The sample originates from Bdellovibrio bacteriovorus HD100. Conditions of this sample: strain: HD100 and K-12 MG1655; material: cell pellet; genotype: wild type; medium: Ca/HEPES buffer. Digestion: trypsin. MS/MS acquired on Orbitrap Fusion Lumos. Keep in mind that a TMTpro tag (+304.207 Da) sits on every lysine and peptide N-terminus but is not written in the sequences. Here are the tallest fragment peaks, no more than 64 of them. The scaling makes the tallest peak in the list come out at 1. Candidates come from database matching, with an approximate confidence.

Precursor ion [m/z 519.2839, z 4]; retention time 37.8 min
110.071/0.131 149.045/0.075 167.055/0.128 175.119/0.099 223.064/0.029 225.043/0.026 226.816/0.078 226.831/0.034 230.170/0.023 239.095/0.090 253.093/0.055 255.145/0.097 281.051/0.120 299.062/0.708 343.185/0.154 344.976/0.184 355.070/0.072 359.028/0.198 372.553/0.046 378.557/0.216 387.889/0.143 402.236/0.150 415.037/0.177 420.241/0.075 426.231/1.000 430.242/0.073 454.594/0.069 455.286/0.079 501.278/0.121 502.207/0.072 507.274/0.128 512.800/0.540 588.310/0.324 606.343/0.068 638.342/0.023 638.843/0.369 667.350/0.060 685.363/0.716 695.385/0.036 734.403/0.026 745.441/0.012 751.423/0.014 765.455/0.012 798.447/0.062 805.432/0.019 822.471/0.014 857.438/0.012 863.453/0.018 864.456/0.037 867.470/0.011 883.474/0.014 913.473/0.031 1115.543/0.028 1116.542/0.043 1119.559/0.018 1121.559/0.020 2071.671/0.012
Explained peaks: 175.119 -> y1 +R | 430.242 -> y4 +SAP | 501.278 -> y5 +A | 588.310 -> y6 +S | 685.363 -> y7 +P | 343.185 -> y7^2 | 798.447 -> y8 +I | 913.473 -> y9 +D | 420.241 -> b1 +D | 455.286 -> b3^2 +GK | 512.800 -> b4^2 +D | 387.889 -> b5^3 +H | 638.843 -> b6^2 +D | 426.231 -> b6^3 | 695.385 -> b7^2 +I | 255.145 -> y2-NH3 | 667.350 -> y7-H2O | 253.093 -> int(DH) | 110.071 -> immonium H
Proposed peptide: DGKDHDIPSASAPR
Certainty: near certain, 99%
Competing matches: none
PTMs: only the fixed ones | Molecular formula: C76[13C]14H146N22[15N]4O29 | Calculated mass: 2073.1100 Da | Precursor mass error: -1.7 ppm | Backbone bonds with an ion: 10 of 13 | Source protein: ATP-dependent Clp protease subunit (clpA, Q6MNG8) | Location: 152-165 | Precursor neutral mass: 2073.106 Da